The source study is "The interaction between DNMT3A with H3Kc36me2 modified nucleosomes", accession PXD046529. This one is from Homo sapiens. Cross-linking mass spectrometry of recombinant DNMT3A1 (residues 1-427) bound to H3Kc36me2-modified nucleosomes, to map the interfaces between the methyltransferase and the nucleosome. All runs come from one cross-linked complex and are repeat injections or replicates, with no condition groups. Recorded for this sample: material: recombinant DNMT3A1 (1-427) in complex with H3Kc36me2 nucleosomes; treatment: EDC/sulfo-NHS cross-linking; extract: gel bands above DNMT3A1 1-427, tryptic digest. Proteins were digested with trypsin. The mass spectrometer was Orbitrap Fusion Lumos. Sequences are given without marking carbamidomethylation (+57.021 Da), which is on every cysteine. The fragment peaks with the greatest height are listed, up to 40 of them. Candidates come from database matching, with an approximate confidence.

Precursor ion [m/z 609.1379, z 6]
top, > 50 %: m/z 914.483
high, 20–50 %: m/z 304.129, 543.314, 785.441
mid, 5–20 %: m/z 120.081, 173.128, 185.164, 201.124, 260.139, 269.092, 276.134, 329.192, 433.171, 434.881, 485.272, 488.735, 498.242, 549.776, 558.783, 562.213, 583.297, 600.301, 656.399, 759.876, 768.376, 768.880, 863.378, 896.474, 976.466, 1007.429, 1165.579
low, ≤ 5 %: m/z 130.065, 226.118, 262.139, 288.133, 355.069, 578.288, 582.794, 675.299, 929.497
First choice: VTVEHPDKLEEKFPQVAATGDGPDIIFW[Dioxidation]AHDR 40%
Measured neutral mass: 3648.784 Da
Identified fragments: y4 498.242; y6 863.378; y7 976.466; y7^2 488.735; b2 201.124; a2 173.128; imm(F) 120.081